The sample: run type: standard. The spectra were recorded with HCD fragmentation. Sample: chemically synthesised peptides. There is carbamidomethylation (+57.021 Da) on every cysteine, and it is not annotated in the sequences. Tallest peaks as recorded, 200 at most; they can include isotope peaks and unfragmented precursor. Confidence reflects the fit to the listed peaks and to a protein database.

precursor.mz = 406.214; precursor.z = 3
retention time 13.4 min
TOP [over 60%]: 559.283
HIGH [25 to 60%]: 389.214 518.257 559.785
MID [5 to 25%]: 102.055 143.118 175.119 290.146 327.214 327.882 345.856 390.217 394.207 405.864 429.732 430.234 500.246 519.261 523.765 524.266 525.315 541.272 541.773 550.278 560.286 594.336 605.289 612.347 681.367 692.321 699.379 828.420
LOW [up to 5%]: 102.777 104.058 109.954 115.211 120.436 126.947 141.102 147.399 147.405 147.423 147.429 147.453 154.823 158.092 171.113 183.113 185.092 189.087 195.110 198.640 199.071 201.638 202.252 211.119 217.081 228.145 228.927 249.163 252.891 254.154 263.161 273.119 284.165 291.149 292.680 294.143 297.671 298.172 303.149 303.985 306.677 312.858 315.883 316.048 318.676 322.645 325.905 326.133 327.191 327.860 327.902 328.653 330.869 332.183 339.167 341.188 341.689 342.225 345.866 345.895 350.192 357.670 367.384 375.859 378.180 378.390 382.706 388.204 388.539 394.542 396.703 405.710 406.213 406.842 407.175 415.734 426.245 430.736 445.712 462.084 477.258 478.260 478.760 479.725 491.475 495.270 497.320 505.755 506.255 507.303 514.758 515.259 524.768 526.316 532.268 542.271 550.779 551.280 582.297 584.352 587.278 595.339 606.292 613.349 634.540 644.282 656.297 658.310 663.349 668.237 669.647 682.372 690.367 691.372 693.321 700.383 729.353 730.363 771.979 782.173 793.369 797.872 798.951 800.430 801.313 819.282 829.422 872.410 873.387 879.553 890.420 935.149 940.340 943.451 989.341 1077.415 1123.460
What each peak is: 102.055 [E immonium], 143.118 [a2], 158.092 [y1-17], 171.113 [b2], 175.119 [y1], 189.087 [TS internal], 195.110 [y3^2], 199.071 [SE-18 internal], 217.081 [SE internal], 228.145 [AR internal], 254.154 [b5-18^2], 263.161 [b5^2], 273.119 [y2-17], 290.146 [y2], 291.149 [y2 iso1], 294.143 [y5-18^2], 297.671 [b6-18^2], 298.172 [b6-18^2 iso1], 303.149 [y5^2], 306.677 [b6^2], 327.214 [b3], 341.188 [b7-18^2], 341.689 [b7-18^2 iso1], 350.192 [b7^2], 389.214 [y3], 390.217 [y3 iso1], 406.213 [prec^3], 426.245 [ARPT internal], 445.712 [y8^2], 497.320 [a5], 500.246 [y4-18], 507.303 [b5-18], 514.758 [y9-18^2], 515.259 [y9-18^2 iso1], 518.257 [y4], 519.261 [y4 iso1], 523.765 [y9^2], 524.266 [y9^2 iso1], 524.768 [y9^2 iso2], 525.315 [b5], 526.316 [b5 iso1], 550.278 [y10-18^2], 550.779 [y10-18^2 iso1], 551.280 [y10-18^2 iso2], 559.283 [y10^2], 559.785 [y10^2 iso1], 560.286 [y10^2 iso2], 584.352 [a6], 587.278 [y5-18], 594.336 [b6-18], 595.339 [b6-18 iso1], 605.289 [y5], 606.292 [y5 iso1], 612.347 [b6], 613.349 [b6 iso1], 681.367 [b7-18], 682.372 [b7-18 iso1], 692.321 [y6], 693.321 [y6 iso1], 699.379 [b7], 700.383 [b7 iso1], 793.369 [y7], 800.430 [a8], 828.420 [b8], 829.422 [b8 iso1], 872.410 [y8-18], 873.387 [y8-17], 890.420 [y8]
Peptide: VARPTSSEVDR (almost certain)
Backbone bonds with an ion: 10 of 10; Measured neutral mass: 1215.620 Da